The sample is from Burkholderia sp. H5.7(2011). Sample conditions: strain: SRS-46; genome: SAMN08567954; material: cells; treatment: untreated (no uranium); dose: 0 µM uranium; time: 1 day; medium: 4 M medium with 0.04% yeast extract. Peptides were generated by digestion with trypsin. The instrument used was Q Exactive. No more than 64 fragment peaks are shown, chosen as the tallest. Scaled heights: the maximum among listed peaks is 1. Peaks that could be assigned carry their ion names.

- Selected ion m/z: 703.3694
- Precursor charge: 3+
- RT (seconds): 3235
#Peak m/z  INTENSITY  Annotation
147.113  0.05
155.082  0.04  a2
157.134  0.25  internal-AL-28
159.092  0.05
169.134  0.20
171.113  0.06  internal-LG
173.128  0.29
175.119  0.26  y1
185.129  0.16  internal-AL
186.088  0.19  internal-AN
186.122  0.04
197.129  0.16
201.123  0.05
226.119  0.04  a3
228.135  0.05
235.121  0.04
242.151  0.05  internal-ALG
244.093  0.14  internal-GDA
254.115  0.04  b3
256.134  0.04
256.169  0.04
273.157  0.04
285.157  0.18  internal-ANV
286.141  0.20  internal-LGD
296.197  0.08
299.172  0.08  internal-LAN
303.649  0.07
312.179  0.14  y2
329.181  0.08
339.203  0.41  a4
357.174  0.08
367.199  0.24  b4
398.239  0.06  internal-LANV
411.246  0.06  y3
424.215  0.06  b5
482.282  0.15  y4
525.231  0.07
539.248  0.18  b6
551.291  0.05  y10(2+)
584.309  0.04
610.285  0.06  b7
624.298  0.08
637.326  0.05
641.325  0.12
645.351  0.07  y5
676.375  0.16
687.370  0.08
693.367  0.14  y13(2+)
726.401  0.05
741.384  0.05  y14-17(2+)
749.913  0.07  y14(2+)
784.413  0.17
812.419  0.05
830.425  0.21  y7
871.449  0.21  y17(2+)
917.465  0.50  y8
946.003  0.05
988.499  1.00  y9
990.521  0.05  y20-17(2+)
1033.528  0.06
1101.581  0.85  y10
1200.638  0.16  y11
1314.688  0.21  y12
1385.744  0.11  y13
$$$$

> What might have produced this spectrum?
[-17.0265]-QAALGDALANVIASQGYAVHR
Probability correct: 0.99

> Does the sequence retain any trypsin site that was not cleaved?
Missed cleavages: none.

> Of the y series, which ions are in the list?
y1, y2, y3, y4, y5, y7, y8, y9, y10, y11, y12, y13, y14 and y17.

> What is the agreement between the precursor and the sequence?
The error is +2.5 ppm, given a calculated m/z of 703.3676.

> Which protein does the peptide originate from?
Arginine--tRNA ligase (argS, A0AAW3NKN2, Burkholderia ubonensis), residues 156 to 176.